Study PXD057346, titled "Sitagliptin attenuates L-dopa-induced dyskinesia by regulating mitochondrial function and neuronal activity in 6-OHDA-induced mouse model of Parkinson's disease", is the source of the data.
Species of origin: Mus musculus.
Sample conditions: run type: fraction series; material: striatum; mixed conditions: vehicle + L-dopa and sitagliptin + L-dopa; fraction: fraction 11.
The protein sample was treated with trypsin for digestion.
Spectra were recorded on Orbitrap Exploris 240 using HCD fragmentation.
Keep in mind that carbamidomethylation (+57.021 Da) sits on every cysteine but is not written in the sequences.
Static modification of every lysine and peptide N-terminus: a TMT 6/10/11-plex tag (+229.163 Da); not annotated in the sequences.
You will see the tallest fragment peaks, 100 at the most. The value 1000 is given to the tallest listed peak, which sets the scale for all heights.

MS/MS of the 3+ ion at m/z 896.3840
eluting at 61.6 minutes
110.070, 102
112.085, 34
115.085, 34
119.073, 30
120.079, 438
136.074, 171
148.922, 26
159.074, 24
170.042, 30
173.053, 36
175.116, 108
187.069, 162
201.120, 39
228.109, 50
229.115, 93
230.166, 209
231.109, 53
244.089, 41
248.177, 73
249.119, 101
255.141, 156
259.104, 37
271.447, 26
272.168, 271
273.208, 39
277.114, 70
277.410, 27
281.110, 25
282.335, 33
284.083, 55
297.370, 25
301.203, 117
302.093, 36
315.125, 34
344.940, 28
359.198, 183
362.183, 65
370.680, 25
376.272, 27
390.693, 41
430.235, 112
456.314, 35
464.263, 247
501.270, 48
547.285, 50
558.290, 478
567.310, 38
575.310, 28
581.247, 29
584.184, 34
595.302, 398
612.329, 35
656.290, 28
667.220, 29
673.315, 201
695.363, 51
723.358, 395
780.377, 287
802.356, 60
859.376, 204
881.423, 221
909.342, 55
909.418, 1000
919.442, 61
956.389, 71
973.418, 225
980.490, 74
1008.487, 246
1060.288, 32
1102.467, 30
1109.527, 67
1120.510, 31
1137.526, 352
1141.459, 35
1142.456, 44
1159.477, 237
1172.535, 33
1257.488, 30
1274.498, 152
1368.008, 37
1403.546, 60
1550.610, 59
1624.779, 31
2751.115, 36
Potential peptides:
  AYMQGEVEFEDGENGEDGAASPR	99%
Modifications: only the fixed ones
Calculated monoisotopic mass: 2686.1656 Da
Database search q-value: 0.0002
Protein: Inositol 1,4,5-trisphosphate-gated calcium channel ITPR1 (Itpr1, P11881)
Location: 2127-2149
Organism: Mus musculus
Measured neutral mass: 2686.130 Da
Stretches of unproven order: none
Peak annotations: {"y_1": 175.116, "y_2": 272.168, "y_3": 359.198, "y_4": 430.235, "y_5": 501.270, "y_6": 558.290, "y_7": 673.315, "y_8": 802.356, "y_9": 859.376, "y_10": 973.418, "y_11": 1102.467, "y_12": 1159.477, "y_13": 1274.498, "y_14": 1403.546, "y_15": 1550.610, "b_1": 301.203, "b_2": 464.263, "b_3": 595.302, "b_4": 723.358, "b_5": 780.377, "b_6": 909.418, "b_7": 1008.487, "b_8": 1137.526, "y_2-NH3": 255.141, "y_7-NH3": 656.290, "y_10-NH3": 956.389, "y_12-H2O": 1141.459, "y_12-NH3": 1142.456, "y_13-NH3": 1257.488, "b_8-NH3": 1120.510, "a_1": 273.208, "a_3": 567.310, "a_4": 695.363, "a_6": 881.423, "a_7": 980.490, "a_8": 1109.527, "int AS": 159.074, "int DG": 173.053, "int GE": 187.069, "int EV-CO": 201.120, "int EV": 229.115, "int EN": 244.089, "int EF-CO": 249.119, "int EF-H2O": 259.104, "int EF": 277.114, "int EDG-H2O": 284.083, "int EDG": 302.093, "int QGE": 315.125, "imm. R-NH3": 112.085, "imm. F": 120.079, "imm. Y": 136.074, "whole tag": 230.166}